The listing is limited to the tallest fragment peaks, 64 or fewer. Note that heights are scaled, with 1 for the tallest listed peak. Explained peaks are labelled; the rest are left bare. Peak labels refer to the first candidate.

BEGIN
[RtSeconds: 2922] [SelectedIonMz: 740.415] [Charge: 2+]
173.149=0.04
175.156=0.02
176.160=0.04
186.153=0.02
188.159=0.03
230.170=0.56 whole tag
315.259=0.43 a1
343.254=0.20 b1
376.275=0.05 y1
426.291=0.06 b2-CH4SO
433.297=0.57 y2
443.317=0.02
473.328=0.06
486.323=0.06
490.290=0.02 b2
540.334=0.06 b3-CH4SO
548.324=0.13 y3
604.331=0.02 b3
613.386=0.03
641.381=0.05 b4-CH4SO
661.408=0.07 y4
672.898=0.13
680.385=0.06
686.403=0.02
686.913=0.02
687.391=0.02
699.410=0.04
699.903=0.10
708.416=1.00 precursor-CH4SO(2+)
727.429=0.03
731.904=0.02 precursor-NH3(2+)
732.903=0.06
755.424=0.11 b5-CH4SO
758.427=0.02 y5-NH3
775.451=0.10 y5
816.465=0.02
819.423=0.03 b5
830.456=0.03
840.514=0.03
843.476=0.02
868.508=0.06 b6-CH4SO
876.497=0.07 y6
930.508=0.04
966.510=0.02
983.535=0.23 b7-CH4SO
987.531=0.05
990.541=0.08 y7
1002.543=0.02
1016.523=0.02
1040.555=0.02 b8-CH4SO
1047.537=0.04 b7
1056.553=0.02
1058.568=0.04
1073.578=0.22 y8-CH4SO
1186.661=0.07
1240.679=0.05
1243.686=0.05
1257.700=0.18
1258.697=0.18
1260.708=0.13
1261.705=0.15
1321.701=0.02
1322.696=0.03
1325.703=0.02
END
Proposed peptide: [TMT6plex]-IM[Oxidation]NTNIDGK[TMT6plex], probability 99%
Molecular formula: C57[13C]8H112N14[15N]2O20S; Share of listed intensity explained: 68%; Cleavages seen: 8 of 8; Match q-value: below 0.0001; Order taken from the database: none

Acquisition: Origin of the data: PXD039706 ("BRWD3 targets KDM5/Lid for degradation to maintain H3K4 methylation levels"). Organism: Drosophila melanogaster. Sample details: material: embryos; time: 18-24 h after egg laying; extract: anti-HA immunoprecipitation; mixed conditions: BRWD3-HA IP and Oregon-R control IP, 3 replicates each. Peptides were produced with trypsin as the protease. Instrument: Orbitrap Fusion, HCD.